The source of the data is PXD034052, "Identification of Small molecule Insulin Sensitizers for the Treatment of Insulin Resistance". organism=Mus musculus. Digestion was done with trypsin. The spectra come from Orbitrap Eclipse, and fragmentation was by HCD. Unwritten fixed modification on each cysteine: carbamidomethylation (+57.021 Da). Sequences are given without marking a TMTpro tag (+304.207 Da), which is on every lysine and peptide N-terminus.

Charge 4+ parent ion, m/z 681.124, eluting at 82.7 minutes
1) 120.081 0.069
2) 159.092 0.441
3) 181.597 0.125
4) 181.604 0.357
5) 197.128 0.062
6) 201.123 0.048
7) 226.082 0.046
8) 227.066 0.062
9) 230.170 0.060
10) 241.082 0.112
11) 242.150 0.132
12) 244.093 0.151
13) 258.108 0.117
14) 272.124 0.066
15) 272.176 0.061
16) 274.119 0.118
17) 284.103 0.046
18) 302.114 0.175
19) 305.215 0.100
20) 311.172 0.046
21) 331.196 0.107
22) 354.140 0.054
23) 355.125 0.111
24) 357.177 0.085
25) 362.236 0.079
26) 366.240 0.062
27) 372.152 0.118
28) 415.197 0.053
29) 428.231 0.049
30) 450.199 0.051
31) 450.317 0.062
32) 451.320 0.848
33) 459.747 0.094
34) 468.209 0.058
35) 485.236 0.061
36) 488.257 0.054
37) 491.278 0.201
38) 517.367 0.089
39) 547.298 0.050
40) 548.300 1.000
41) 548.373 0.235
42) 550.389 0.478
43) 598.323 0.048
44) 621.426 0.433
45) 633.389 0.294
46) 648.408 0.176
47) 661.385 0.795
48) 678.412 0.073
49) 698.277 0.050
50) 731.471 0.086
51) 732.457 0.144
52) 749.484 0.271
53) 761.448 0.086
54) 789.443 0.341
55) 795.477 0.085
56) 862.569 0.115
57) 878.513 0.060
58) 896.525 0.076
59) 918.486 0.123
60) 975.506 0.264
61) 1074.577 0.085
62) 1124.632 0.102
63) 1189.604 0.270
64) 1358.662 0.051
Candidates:
- GEGLQEGVDWLQDQIQAVK [confident]
Calculated monoisotopic mass: 2720.4630 Da
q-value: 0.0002
From protein: ADP-ribosylation factor-like protein 6 (Arl6, O88848)
Protein positions: 167-185
Protein's organism: Mus musculus
Precursor neutral mass: 2720.467 Da
Assigned peaks:
548.30 → b3
451.32 → y1
661.39 → b4
550.39 → y2
159.09 → imm(W)
621.43 → y3
789.44 → b5
633.39 → a4
749.48 → y4
1189.60 → b9
975.51 → b7
491.28 → b2
302.11 → int(DW)
244.09 → int(QD)
732.46 → y4-NH3
242.15 → int(LQ)
918.49 → b6
372.15 → int(QDQ)
274.12 → int(DW-CO)
258.11 → int(QE)
862.57 → y5
305.22 → cleaved tag
761.45 → a5
731.47 → y4-H2O
1074.58 → b8
357.18 → int(LQD)
362.24 → b1
272.12 → int(GVD)
485.24 → int(LQDQ)
415.20 → int(DWL)
1358.66 → b10-NH3
428.23 → int(WLQ)